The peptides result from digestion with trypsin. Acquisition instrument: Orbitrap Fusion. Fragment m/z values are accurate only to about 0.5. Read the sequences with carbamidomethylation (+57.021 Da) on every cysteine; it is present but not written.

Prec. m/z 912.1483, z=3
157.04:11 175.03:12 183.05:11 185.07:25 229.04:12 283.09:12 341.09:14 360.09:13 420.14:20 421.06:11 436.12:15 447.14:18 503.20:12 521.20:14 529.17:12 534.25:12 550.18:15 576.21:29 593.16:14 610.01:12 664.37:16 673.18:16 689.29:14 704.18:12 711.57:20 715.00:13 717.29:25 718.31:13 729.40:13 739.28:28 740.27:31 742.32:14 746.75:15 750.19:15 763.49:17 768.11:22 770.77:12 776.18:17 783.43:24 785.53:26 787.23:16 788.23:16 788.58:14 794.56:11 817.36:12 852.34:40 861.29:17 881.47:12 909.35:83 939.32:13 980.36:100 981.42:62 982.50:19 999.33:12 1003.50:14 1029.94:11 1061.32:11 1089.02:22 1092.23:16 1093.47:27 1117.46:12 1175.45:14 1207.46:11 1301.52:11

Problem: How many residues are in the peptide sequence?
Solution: It has 26 residues.

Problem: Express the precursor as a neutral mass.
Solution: Evaluating 3 × (m/z − 1.00728) gives 2733.423 Da.

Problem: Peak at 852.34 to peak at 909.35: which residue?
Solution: The gap equals 57.01 and corresponds to glycine (G), which has a residue mass of 57.02.

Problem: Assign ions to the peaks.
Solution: 175.03 is y1 +R | 360.09 is y3 +QG | 447.14 is y4 +S | 576.21 is y5 +E | 739.28 is y6 +Y | 852.34 is y7 +L | 909.35 is y8 +G | 980.36 is y9 +A | 1093.47 is y10 +L | 1207.46 is y11 +N | 185.07 is b2 +IA | 717.29 is b7 | 689.29 is a7 | 157.04 is a2 or y1-H2O | 718.31 is b7+i | 981.42 is y9+i

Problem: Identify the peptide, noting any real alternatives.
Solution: {"IALPANHPSLATNLNNLAGLYESQGR": "99%"}

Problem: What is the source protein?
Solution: Tetratricopeptide TPR_2 (Tery_1102, Q116V7), residues 195 to 220.

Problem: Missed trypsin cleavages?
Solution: None were missed.